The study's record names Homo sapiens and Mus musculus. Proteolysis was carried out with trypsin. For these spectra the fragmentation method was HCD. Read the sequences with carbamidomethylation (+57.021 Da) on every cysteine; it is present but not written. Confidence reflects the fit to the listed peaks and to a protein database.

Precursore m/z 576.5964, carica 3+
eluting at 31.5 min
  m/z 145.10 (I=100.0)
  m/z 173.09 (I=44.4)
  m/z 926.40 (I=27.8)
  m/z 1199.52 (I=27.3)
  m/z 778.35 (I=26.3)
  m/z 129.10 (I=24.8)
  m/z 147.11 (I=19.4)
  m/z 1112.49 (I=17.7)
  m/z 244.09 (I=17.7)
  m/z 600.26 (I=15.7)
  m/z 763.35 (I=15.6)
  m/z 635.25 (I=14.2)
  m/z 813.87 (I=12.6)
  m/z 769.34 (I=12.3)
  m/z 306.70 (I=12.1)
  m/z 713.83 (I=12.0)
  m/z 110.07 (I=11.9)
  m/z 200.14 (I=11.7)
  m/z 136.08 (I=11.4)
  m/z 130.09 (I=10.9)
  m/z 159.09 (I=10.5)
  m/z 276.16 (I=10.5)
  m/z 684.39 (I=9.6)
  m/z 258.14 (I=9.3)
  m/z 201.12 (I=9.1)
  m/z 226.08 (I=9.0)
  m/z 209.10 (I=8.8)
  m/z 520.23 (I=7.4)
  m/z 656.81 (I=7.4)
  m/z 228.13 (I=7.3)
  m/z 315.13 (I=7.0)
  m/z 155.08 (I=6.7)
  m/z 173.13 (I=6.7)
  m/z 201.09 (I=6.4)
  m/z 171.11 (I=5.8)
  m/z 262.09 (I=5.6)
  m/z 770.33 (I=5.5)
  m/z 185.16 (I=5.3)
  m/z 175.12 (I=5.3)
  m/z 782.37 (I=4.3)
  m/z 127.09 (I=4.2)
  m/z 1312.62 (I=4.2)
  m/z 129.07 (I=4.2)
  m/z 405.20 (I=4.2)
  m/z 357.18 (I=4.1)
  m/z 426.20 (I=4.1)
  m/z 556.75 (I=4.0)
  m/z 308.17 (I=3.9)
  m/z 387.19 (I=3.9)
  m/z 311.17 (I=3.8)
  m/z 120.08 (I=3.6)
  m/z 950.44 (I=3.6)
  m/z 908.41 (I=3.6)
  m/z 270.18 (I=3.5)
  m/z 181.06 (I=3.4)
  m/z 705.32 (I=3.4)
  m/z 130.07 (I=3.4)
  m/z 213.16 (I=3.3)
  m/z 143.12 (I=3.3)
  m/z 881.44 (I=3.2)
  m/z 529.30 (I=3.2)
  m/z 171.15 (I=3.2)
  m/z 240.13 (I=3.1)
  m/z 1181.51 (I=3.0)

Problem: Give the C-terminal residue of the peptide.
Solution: Lysine, K.

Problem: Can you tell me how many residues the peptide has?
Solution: 14 residues.

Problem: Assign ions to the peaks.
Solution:
ion	m/z
y1	147.11
y2	276.16
y3	405.20
y4	520.23
y5	635.25
y6	763.35
y8	1112.49
y8++	556.75
y9	1199.52
y9++	600.26
y10++	656.81
y11++	713.83
y12++	778.35
y13++	813.87
b2	173.09
y1-H2O	129.10
y1-NH3	130.09
y2-H2O	258.14
y3-H2O	387.19
y9-H2O	1181.51
y11-NH3++	705.32
y12-H2O++	769.34
b2-H2O	155.08
a2	145.10
int LS-CO	173.13
int NL-CO	200.14
int AE	201.09
int LS	201.12
int EN-H2O	226.08
int NL	228.13
int EN	244.09
int AEN	315.13
int ENL	357.18
immonium Y	136.08
immonium W	159.09

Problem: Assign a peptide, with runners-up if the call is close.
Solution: TAENLSWYKDDEEK
ID confidence: 99%
Alternatives: none found

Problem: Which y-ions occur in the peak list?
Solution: y1, y2, y3, y4, y5, y6, y8, y9, y10, y11, y12 and y13.

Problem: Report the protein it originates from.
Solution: Dynamin-1 (DNM1, Q05193, Homo sapiens), residues 546 to 559; number of other genes with the same peptide: 1.